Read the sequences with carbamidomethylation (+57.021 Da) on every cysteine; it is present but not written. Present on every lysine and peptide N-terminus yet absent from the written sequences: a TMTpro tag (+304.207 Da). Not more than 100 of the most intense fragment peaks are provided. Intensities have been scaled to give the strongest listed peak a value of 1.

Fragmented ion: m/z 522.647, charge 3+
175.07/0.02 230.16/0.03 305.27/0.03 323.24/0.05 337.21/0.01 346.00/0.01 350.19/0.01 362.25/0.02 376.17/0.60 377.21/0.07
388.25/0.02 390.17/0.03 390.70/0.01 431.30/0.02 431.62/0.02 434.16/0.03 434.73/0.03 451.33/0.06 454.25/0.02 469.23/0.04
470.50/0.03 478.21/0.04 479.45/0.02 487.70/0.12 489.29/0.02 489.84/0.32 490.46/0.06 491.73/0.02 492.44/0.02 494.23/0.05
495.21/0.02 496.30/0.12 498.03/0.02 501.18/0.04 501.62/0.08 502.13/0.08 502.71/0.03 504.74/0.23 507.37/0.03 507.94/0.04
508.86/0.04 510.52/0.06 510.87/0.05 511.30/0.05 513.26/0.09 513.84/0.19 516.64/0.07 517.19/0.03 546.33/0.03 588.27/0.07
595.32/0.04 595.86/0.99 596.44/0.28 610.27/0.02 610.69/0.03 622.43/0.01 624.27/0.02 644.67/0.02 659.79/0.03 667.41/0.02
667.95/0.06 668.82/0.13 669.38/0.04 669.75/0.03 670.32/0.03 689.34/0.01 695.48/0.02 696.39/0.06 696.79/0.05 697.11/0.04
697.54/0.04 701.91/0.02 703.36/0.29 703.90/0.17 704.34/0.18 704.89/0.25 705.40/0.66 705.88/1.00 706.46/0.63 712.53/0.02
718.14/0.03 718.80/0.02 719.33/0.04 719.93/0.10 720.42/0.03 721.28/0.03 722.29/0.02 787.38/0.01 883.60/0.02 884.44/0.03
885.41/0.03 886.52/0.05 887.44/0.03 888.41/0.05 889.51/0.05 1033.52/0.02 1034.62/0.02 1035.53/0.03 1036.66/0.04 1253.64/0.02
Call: AGLKPDGSGR
Match confidence: near certain, 99%
Intensity explained: 25% | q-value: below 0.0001 | Order not shown by the fragments: A1-L3, P5-S8
Assignments: y1 175.07, y4 or b1 376.17, b4++ 489.84, y7-H2O++ or y7-NH3++ 502.13, y7++ 510.87, b3 546.33, y6 588.27, y9++ or b6++ 595.86, b8++ 667.95, b9++ 696.39

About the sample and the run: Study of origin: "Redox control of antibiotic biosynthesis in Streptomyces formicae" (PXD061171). The analysed material came from Streptomyces formicae. Conditions of this sample: material: whole-cell biomass; medium: SFM agar; time: 5 days growth. The proteins underwent trypsin digestion. For these measurements the instrument was Orbitrap Eclipse and fragmentation was done by CID. MS2 resolution: low (0.5 m/z tolerance).